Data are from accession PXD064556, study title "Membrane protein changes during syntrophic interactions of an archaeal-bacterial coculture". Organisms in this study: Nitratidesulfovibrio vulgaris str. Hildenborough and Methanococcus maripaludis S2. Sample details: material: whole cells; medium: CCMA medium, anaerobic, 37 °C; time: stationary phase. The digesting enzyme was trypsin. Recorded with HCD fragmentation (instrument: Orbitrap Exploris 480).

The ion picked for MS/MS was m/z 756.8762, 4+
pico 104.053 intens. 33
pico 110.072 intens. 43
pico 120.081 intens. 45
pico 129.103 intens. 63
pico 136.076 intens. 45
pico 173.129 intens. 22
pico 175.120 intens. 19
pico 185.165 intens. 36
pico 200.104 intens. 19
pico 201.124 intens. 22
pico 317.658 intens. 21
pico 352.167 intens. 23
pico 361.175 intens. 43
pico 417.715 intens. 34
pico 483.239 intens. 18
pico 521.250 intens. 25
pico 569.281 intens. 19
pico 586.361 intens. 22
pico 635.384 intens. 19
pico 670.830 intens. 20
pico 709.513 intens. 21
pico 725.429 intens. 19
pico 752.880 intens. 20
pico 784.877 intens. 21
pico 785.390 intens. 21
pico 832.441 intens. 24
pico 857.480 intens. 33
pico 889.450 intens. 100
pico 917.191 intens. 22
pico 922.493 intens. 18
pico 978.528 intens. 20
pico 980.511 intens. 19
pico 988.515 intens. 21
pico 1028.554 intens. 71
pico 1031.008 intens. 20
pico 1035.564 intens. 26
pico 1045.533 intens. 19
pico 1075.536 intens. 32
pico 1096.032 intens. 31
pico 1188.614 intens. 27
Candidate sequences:
#1 REPGGHSIMFLDIDHMISDEVLDEIR	90%
Modifications: none; Calculated monoisotopic mass: 3023.4481 Da; Bonds covered: 9 of 25; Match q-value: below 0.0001; Protein match: D-3-phosphoglycerate dehydrogenase (serA, Q6LWW6); Residues: 485-510; Precursor neutral mass: 3023.476 Da
Annotated peaks: imm. F (120.08) | b7 2+ (361.18) | imm. H (110.07) | b8 2+ (417.72) | imm. M (104.05) | y9 (1075.54) | y18 2+ (1096.03) | y10 (1188.61) | b7-H2O 2+ (352.17) | b6 2+ (317.66) | b12 2+ (670.83) | y1 (175.12) | b15 3+ (569.28) | b9 2+ (483.24)